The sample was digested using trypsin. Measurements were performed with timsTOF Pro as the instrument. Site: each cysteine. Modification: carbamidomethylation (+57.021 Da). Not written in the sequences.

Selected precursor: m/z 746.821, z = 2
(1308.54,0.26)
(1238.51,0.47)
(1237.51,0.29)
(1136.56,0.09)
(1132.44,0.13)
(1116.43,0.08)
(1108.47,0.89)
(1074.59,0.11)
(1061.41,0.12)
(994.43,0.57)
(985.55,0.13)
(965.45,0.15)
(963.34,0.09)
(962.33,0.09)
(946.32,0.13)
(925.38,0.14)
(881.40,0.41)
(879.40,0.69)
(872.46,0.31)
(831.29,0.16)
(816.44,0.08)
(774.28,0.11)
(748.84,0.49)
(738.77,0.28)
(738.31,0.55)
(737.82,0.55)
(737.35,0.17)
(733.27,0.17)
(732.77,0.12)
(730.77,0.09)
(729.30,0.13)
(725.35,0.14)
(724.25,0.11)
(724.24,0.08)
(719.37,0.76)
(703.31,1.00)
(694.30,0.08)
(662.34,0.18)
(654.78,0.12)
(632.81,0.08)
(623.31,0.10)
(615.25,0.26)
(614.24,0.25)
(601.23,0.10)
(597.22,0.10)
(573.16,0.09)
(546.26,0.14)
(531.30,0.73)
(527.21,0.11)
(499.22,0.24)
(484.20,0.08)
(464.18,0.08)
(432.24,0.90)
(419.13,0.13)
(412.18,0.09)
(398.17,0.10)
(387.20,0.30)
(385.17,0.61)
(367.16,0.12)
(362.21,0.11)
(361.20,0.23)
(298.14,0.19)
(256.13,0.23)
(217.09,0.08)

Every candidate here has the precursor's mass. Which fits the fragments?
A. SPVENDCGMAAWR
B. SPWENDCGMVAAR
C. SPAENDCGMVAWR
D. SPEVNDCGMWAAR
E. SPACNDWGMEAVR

The answer is C, SPAENDCGMVAWR.

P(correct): 0.99
Peak annotations: b3+ = 256.13; internal PAE = 298.14; y2+ = 361.20; b4-H2O+ = 367.16; b4+ = 385.17; internal PAEN = 412.18; y3+ = 432.24; b5+ = 499.22; internal PAEND = 527.21; y4+ = 531.30; b6-NH3+ = 597.22; b6+ = 614.24; y11++ = 654.78; y5+ = 662.34; y12-H2O++ = 694.30; y12++ = 703.31; y6+ = 719.37; precursor-H2O++ = 737.82; precursor-NH3++ = 738.31; b7+ = 774.28; b8+ = 831.29; y7+ = 879.40; b9+ = 962.33; b9+ M+1 = 963.34; y8+ = 994.43; b10+ = 1061.41; y9+ = 1108.47; b11+ = 1132.44; y10+ = 1237.51; y11+ = 1308.54